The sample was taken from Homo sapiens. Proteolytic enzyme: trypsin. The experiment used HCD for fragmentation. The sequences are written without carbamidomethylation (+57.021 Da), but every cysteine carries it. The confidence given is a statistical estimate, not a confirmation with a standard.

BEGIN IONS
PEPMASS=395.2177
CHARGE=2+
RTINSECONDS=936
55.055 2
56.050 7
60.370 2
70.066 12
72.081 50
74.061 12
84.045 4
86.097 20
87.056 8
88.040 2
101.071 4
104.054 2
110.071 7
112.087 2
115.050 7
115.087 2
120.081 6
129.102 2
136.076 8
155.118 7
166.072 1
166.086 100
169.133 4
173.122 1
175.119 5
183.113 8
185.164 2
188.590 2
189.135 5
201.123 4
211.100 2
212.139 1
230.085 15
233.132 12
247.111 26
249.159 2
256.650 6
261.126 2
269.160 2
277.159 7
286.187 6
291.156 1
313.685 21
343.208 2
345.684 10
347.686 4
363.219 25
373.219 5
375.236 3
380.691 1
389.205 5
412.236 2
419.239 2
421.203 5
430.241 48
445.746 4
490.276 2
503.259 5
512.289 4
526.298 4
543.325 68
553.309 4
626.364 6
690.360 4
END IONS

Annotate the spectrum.
| m/z | ion |
|---|---|
| 189.135 | y1 +R[Methyl] |
| 286.187 | y2 +P |
| 373.219 | y3 +S |
| 430.241 | y4 +G |
| 543.325 | y5 +I |
| 690.360 | y6 +M[Oxidation] |
| 345.684 | y6^2 |
| 247.111 | b2 +VM[Oxidation] |
| 269.160 | y2-17 |
| 526.298 | y5-17 |
| 626.364 | y6-64 |
| 313.685 | y6-64^2 |
| 183.113 | b2-64 |
| 363.219 | p-64^2 |
| 233.132 | internal M[Oxidation]I-28 |
| 261.126 | internal M[Oxidation]I |
| 70.066 | imm. P |
| 72.081 | imm. V |
| 86.097 | imm. L/I |
| 104.054 | imm. M |

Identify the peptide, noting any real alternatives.
VM[Oxidation]IGSPR[Methyl]
Conf.: confident
Next best: n/a

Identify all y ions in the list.
y1, y2, y3, y4, y5 and y6.